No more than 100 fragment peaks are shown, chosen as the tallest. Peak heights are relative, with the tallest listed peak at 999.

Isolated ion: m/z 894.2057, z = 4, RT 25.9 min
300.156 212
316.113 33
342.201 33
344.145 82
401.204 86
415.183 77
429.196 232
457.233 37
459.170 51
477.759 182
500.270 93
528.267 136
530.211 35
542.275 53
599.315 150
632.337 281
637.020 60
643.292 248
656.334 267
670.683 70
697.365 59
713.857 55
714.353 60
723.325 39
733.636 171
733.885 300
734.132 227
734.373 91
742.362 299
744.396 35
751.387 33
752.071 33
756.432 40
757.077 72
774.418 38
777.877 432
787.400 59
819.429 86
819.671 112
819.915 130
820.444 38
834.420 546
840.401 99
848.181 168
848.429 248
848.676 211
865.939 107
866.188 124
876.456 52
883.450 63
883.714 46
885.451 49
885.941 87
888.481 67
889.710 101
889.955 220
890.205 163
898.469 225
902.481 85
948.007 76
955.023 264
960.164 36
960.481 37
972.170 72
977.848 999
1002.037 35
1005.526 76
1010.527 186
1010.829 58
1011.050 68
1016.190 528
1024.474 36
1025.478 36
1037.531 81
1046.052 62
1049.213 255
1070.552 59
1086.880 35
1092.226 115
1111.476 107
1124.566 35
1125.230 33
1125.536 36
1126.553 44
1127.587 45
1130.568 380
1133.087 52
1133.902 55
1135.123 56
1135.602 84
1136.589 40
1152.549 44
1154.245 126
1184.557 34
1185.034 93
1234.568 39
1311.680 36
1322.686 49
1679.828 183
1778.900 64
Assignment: LADEVDPETRPVLEDVKLAGDVEETRPGAPAER
Est. probability: 99%
Precursor error: -0.6 ppm
Bonds covered: 21 of 32
Protein: Small ribosomal subunit protein bS6 (rpsF, A0AAE6G2Z7)
Protein's organism: Myxococcus xanthus
Precursor neutral mass: 3572.794 Da
What each peak is:
| m/z | ion |
|---|---|
| 977.85 | y27^3 |
| 834.42 | y16^2 |
| 1016.19 | y28^3 |
| 777.88 | y15^2 |
| 1130.57 | y31^3 |
| 742.36 | y14^2 |
| 632.34 | y18^3 |
| 656.33 | y12^2 |
| 1049.21 | y29^3 |
| 848.43 | y31^4 isotope |
| 643.29 | b6 |
| 429.20 | b4 |
| 898.47 | y17^2 |
| 889.96 | b16^2 |
| 300.16 | b3 |
| 848.68 | y31^4 2nd isotope |
| 1010.53 | b18^2 |
| 1679.83 | b15 |
| 477.76 | y9^2 |
| 848.18 | y31^4 |
| 599.32 | y17^3 |
| 528.27 | b5 |
| 1154.25 | y32^3 |
| 866.19 | y32^4 isotope |
| 1092.23 | y30^3 |
| 865.94 | y32^4 |
| 889.71 | parent-H2O^4 |
| 840.40 | b15^2 |
| 500.27 | a5 |
| 401.20 | a4 |
| 902.48 | y25^3 |
| 344.15 | int(DEV) |
| 1037.53 | b19-NH3^2 |
| 415.18 | int(ADEV) |
| 1005.53 | y19^2 |
| 948.01 | y18^2 |
| 670.68 | y19^3 |
| 1778.90 | b16 |
| 1046.05 | b19^2 |
| 714.35 | y13^2 isotope |
| 697.37 | y7 |
| 1133.90 | b32^3 |
| 713.86 | y13^2 |
| 542.28 | y10^2 |
| 459.17 | int(DEVD) |
| 1126.55 | b10 |
| 457.23 | int(VLED) |
| 1311.68 | y12 |
| 1002.04 | b18-NH3^2 |
| 751.39 | y21^3 |
| 316.11 | int(ADE) |
| 342.20 | int(VLE) |

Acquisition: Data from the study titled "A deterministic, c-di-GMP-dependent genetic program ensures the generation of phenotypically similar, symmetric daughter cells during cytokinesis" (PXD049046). Sample origin: Myxococcus xanthus. Conditions of this sample: material: cells; treatment: biotin 100 µM and cephalexin 35 µg/ml; time: 4 h; medium: 1% CTT liquid medium; extract: streptavidin enrichment of biotinylated proteins, on-bead tryptic digest. Protease used: trypsin. Spectra were recorded on Orbitrap Exploris 480 using HCD fragmentation.